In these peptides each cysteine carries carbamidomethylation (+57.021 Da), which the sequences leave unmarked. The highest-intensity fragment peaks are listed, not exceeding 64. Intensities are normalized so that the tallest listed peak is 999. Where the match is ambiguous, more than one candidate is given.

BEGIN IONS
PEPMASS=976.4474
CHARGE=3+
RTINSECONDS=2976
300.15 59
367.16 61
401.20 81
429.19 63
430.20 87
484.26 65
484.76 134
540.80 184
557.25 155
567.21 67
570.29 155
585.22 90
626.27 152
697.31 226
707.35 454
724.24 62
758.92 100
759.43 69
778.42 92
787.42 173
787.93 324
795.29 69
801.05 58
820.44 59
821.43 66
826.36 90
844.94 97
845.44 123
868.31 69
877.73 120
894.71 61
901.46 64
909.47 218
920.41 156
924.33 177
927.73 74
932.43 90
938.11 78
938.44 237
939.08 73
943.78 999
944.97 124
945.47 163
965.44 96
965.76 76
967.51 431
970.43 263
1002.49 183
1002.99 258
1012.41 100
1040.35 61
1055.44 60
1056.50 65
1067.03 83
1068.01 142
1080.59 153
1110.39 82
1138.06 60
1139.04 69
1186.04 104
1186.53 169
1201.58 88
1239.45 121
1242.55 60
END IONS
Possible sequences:
#1 IGEEQS[Phospho]AEDAEDGPPELLFIHGGHTAK [0.99]
PTMs: phosphorylation on S6
Calculated mass: 2926.3022 Da
Intensity explained: 73%
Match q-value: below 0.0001
Protein match: Histone-binding protein RBBP7 (RBBP7, Q16576)
Position in protein: 349-375
Organism: Homo sapiens
Annotated peaks: p-H3PO4 3+ at 943.78; y7 at 707.35; y9 at 967.51; y15 2+ M+1 at 787.93; p-H2O 3+ at 970.43; y19 2+ M+1 at 1002.99; b7-H3PO4 at 697.31; y17 2+ at 909.47; y10 2+ at 540.80; y19 2+ at 1002.49; b8 at 924.33; y15 2+ at 787.42; y22 2+ M+1 at 1186.53; y18 2+ M+1 at 945.47; b5 at 557.25; y6 at 570.29; y10 at 1080.59; b6-H3PO4 at 626.27; y18 2+ at 944.97; y16 2+ M+1 at 845.44; b11 at 1239.45; y22 2+ at 1186.04; b10-H3PO4 at 1012.41; y14 2+ at 758.92; y16 2+ at 844.94; y15-H2O 2+ at 778.42; b8-H3PO4 at 826.36; y20 2+ at 1067.03; b10 at 1110.39; a4 at 401.20; b7 at 795.29; y9 2+ at 484.26; b4 at 429.19; b6 at 724.24; int. DGPP at 367.16; y8 at 820.44; b3 at 300.15

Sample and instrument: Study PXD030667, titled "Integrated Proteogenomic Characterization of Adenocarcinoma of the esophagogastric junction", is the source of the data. The sample was taken from Homo sapiens. Enzyme used for proteolysis: trypsin. Source instrument: autoflex.